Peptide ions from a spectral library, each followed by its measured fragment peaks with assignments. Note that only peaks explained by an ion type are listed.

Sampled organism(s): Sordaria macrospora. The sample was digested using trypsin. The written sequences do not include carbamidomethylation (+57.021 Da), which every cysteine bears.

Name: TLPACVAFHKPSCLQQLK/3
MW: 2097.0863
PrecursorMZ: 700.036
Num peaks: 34
147.112 27 y1
169.097 146 internal PA
187.144 999 a2
215.139 148 b2
260.198 23 y2
266.162 102 internal HK
285.135 24 internal FH
329.127 185 internal PAC
331.144 51 internal ACV
356.172 31 internal AFH
371.227 20 y3-NH3
388.255 24 y3
428.196 80 internal PACV
484.269 66 internal AFHK
499.232 92 internal PACVA
551.310 20 y9++
628.658 107 y16+++
646.298 71 internal PACVAF
714.323 25 internal PSCLQQ
728.888 24 y12++
778.422 26 y13++
789.429 23 y6
858.441 66 y14++
876.453 37 y7
893.955 85 y15++
911.455 370 b16-NH3++
942.497 130 y16++
956.497 37 y8-NH3
973.514 912 y8
1101.601 155 y9
1238.662 136 y10
1385.728 88 y11
1456.750 73 y12
1866.950 49 y16-NH3
Assignment confidence: firm

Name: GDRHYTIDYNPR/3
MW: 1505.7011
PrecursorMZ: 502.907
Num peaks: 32
110.070 55 immonium H
136.075 642 immonium Y
175.119 82 y1
187.144 94 internal TI-CO
215.139 20 internal TI
229.118 35 internal ID
233.611 64 b4++
255.145 173 y2-NH3
272.170 152 y2
329.155 151 b3
332.656 15 y5++
369.188 61 y3-NH3
386.213 132 y3
438.221 44 a4
466.215 485 b4
470.714 19 b8-H2O++
496.902 79 precursor-H2O+++
549.278 675 y4
581.266 39 y9-NH3++
601.283 28 a5
629.279 274 b5
646.293 15 y5-H2O
664.303 999 y5
702.331 178 a6
712.316 448 b6-H2O
713.305 17 b6-NH3
730.328 409 b6
777.387 424 y6
878.439 215 y7
958.430 159 b8
1041.490 20 y8
1506.713 90 precursor
Assignment confidence: firm

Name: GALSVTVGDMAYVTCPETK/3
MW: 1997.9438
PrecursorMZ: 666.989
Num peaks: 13
147.113 111 y1
229.119 50 y4-NH3++
242.149 127 b3
248.161 99 y2
311.170 143 b4-H2O
329.184 96 b4
410.245 54 b5-H2O
474.254 807 y4
634.280 115 y5
735.335 999 y6
834.400 485 y7
997.460 528 y8
1068.487 115 y9
Assignment confidence: firm

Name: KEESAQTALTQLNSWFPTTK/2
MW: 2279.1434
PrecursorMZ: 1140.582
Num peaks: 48
159.089 31 immonium W
230.150 43 a2
240.134 65 b2-H2O
248.161 110 y2
349.209 42 y3
359.194 44 a3
369.176 22 b3-H2O
387.188 46 b3
428.250 146 y4-H2O
446.261 999 y4
527.249 46 b5-H2O
545.255 72 b5
575.322 28 y5-H2O
593.328 317 y5
656.291 29 b6-NH3
673.316 123 b6
774.360 106 b7
779.410 84 y6
827.397 49 b8-H2O
828.387 42 b8-NH3
845.398 149 b8
866.444 90 y7
940.483 36 b9-H2O
941.471 37 b9-NH3
958.485 195 b9
980.486 169 y8
1042.523 29 b10-NH3
1059.524 115 b10
1093.574 127 y9
1132.076 92 precursor-NH3++
1169.574 26 b11-H2O
1187.587 83 b11
1204.591 26 y10-NH3
1221.615 123 y10
1300.675 37 b12
1322.684 152 y11
1435.750 216 y12
1506.780 88 y13
1607.846 167 y14
1669.793 28 b15-H2O
1687.822 96 b15
1718.873 33 y15-NH3
1719.862 49 y15-NH3 isotope
1735.890 63 y15
1817.881 153 b16-NH3
1834.899 346 b16
1893.957 71 y17
2022.989 26 y18
Assignment confidence: firm